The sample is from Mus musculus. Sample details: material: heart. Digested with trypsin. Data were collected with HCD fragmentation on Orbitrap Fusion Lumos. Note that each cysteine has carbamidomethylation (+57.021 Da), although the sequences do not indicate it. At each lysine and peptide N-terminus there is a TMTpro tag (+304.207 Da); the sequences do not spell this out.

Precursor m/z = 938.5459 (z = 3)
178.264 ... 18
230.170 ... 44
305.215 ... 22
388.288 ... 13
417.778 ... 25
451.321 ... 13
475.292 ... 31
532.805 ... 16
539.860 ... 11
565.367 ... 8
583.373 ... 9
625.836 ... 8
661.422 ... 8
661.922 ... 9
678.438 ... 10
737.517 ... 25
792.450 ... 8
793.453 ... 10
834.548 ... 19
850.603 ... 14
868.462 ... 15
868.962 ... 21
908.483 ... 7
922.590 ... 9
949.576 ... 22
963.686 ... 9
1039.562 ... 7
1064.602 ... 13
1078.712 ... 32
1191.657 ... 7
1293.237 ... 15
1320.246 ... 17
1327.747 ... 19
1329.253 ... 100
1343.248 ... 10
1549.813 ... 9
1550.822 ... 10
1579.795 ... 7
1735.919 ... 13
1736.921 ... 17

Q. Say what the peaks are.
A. {"451.321": "y1", "565.367": "y2", "834.548": "y4", "417.778": "y4++", "949.576": "y5", "475.292": "y5++", "1064.602": "y6", "532.805": "y6++", "625.836": "y8++", "1549.813": "y11", "1735.919": "y13", "868.462": "y13++", "737.517": "b1", "850.603": "b2", "963.686": "b3", "1078.712": "b4", "539.860": "b4++", "583.373": "b5++", "661.422": "b7++", "305.215": "whole tag", "661.922": "b7++ iso1", "868.962": "y13++ iso1", "1550.822": "y11 iso1", "1736.921": "y13 iso1"}

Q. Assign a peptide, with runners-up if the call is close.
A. KILDSVGIEADDDRLNK
Confidence: confident, 99%

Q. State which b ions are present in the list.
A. b1, b2, b3, b4, b5 and b7.